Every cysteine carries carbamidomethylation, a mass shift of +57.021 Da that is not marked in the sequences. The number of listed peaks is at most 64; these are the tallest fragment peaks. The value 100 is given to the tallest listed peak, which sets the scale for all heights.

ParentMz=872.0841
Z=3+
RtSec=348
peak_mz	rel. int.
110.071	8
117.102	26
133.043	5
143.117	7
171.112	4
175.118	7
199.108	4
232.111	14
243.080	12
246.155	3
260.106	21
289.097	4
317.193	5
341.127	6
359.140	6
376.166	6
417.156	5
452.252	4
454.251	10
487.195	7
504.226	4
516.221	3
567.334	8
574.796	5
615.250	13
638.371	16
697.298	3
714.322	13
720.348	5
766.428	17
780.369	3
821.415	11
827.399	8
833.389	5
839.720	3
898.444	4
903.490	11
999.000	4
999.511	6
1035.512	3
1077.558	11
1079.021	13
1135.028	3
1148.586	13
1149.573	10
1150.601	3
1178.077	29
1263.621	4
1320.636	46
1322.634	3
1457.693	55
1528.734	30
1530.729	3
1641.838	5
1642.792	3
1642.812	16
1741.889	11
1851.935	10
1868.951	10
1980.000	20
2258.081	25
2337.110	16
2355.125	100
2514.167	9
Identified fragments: {"175.118": "y1 +R", "246.155": "y2 +A", "317.193": "y3 +A", "454.251": "y4 +H", "567.334": "y5 +L", "638.371": "y6 +A", "766.428": "y7 +Q", "903.490": "y8 +H", "452.252": "y8++", "1077.558": "y10 +SS", "1148.586": "y11 +A", "574.796": "y11++", "1263.621": "y12 +D", "1320.636": "y13 +G", "1457.693": "y14 +H", "1528.734": "y15 +A", "1641.838": "y16 +L", "821.415": "y16++", "1868.951": "y18 +QV", "999.000": "y19++ +Q", "1079.021": "y20++ +C", "2258.081": "y21 +T", "2355.125": "y22 +P", "1178.077": "y22++", "260.106": "b2 +VC", "720.348": "y14-H2O++", "1851.935": "y18-NH3", "1980.000": "y19-NH3", "2337.110": "y22-H2O", "232.111": "a2", "171.112": "int PT-CO", "199.108": "int PT", "289.097": "int CQ", "341.127": "int CPT-H2O", "359.140": "int CPT", "417.156": "int CQQ", "487.195": "int PTCQ", "516.221": "int CQQV", "615.250": "int PTCQQ", "714.322": "int PTCQQV", "110.071": "imm. H", "133.043": "imm. C(cam)"}
ID: VCPTCQQVLAHGDASSHQALHAAR [confident, 99%]
Modified residues: only the fixed ones | Molecular formula: C107H172N38O35S2 | Calculated monoisotopic mass: 2613.2289 Da | Intensity explained: 80% | Cleavages seen: 20 of 23 | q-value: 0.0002 | Precursor neutral mass: 2613.230 Da | Order not fixed by the main ion series: V1-C2, Q7-V8

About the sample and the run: Enzyme used for proteolysis: trypsin. MS instrument: Orbitrap Fusion Lumos.